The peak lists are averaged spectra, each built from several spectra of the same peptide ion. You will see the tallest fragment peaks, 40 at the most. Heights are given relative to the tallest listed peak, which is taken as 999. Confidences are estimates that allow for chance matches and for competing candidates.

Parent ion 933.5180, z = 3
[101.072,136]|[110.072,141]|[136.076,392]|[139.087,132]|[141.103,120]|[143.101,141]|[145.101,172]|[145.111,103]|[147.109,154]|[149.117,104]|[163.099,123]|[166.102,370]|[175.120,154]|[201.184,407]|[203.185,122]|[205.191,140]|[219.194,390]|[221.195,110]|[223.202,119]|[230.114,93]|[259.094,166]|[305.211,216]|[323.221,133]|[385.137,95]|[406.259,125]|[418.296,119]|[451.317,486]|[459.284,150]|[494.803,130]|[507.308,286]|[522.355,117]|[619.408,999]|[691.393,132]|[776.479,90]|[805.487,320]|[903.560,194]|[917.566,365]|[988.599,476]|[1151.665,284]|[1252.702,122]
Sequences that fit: {"(itraq8)-TTPSIIAYTQDGETLVGQPAK(itraq8)": "99%"}
Modified residues: an iTRAQ 8-plex tag on the N-terminus and an iTRAQ 8-plex tag on K21
Formula: C110[13C]14H204N30[15N]2O40
Organism: Escherichia coli
Stretches of unproven order: P3-S4, Q10-L15, V16-Q18
Annotated peaks: 619.408 y3, 451.317 y1, 988.599 b7, 136.076 imm(Y), 917.566 b6, 507.308 b2, 1151.665 b8, 305.211 intact tag, 903.560 y6, 101.072 imm(Q), 691.393 b4, 406.259 b1, 1252.702 b9, 522.355 y2, 230.114 internal-TQ

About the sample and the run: This one is from Escherichia coli. Frag. method: HCD.